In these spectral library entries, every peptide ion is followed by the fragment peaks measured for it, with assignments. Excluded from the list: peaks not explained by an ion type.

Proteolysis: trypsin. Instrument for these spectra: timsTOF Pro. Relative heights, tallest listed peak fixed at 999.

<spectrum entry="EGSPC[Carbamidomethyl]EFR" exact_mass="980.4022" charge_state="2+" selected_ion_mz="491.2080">
<mz_array>262.0840 290.0787 322.1849 345.6549 387.1296 433.2174 451.2281 593.2473 594.2287 611.2578 690.3018 691.2851 708.3109 795.3426 852.3669</mz_array>
<intensity_array>27 26 137 18 80 60 128 64 74 999 17 56 909 131 132</intensity_array>
<label>"int(C[Carbamidomethyl]E-CO)" "int(C[Carbamidomethyl]E)" "y2" "y5-H2O++" "int(PC[Carbamidomethyl]E)" "y3-H2O" "y3" "y4-H2O" "y4-NH3" "y4" "y5-H2O" "y5-NH3" "y5" "y6" "y7"</label>
</spectrum>
Probability correct: 0.99

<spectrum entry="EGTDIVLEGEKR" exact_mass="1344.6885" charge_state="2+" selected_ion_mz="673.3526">
<mz_array>385.1359 403.1416 415.7415 488.2329 489.2755 516.2264 597.2859 600.3077 608.8294 615.3020 618.3201 731.4025 812.4606 830.4717 943.5479 1058.5844 1345.6942</mz_array>
<intensity_array>188 66 70 229 207 168 47 129 75 46 425 999 58 984 255 46 546</intensity_array>
<label>"b4-H2O" "b4" "y7++" "a5" "y4" "b5" "b6-H2O" "y5-H2O" "y11++" "b6" "y5" "y6" "y7-H2O" "y7" "y8" "y9" "precursor"</label>
</spectrum>
Probability correct: 0.99